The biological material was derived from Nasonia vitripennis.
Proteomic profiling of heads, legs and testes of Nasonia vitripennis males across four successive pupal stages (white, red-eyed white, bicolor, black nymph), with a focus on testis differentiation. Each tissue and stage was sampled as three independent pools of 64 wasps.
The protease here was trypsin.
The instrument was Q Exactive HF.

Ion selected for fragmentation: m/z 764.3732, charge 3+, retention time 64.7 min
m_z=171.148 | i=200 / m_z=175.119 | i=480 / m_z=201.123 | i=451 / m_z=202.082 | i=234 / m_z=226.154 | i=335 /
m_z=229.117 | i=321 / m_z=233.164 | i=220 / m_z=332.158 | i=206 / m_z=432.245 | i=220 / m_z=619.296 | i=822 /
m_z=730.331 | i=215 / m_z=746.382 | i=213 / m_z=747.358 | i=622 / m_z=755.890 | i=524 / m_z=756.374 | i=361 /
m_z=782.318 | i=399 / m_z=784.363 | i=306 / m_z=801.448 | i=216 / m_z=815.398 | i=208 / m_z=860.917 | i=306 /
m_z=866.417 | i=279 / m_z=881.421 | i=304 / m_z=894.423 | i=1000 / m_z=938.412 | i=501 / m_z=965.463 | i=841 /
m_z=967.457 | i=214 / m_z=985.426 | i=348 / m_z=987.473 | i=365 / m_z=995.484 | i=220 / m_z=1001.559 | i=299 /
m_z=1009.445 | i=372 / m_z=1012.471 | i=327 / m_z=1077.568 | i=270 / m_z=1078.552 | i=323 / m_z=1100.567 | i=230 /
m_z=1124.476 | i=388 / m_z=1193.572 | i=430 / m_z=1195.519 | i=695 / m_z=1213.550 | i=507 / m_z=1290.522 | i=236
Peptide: SNPKPTMNDIDIAFQGNLC(cam)R [good, 90%]
Chemical formula: C96H155N29O32S2
Calculated mass: 2290.0834 Da
Mass error: +6.3 ppm
Matched intensity: 46%
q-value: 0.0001
Order not shown by the fragments: S1-N2, P3-M7, N8-I10, G16-C19
Explained peaks: y(1) = 175.119 | internal-DI-CO = 201.123 | b(2) = 202.082 | internal-PK = 226.154 | internal-DI = 229.117 | y(5) = 619.296 | y(6)-NH3 = 730.331 | y(6) = 747.358 | b(7) = 756.374 | y(7) = 894.423 | y(8) = 965.463 | y(9) = 1078.552 | y(10) = 1193.572 | b(11) = 1213.550